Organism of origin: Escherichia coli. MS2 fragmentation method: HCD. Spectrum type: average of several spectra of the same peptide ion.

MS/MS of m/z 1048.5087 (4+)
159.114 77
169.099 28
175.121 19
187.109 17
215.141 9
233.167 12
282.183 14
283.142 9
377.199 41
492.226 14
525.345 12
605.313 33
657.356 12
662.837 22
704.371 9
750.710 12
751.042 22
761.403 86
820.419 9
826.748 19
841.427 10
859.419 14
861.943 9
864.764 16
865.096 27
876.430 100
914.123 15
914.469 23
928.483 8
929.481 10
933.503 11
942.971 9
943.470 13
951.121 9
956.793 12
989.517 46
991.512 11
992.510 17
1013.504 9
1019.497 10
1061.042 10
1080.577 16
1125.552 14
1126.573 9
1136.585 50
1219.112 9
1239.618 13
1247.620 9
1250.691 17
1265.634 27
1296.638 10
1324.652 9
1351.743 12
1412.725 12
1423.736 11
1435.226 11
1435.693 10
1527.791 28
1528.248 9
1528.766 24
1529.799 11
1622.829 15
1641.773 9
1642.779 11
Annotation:
876.43 → y8
761.40 → y7
159.11 → a2
1136.59 → y10
989.52 → y9
377.20 → y3
605.31 → y5
169.10 → b2-H2O
1265.63 → y11
1528.77 → b27^2+ iso1
175.12 → y1
187.11 → b2
282.18 → internal-PAI
859.42 → y8-NH3
492.23 → y4
1642.78 → y14 iso1
1219.11 → b22^2+
1641.77 → y14
1528.25 → b27^2+
1324.65 → b24-NH3^2+
1247.62 → y11-H2O
215.14 → internal-TI
704.37 → y6
Best hit: SVPAIFLDRDGTIN(deam)VDHGYVHEIDNFEFIDGVIDAMR
Confidence: 0.75
Alternatives: SVPAIFLDRDGTINVDHGYVHEIDN(deam)FEFIDGVIDAMR, 0.10
Protein match: D-glycero-beta-D-manno-heptose-1,7-bisphosphate 7-phosphatase (gmhB, P63228)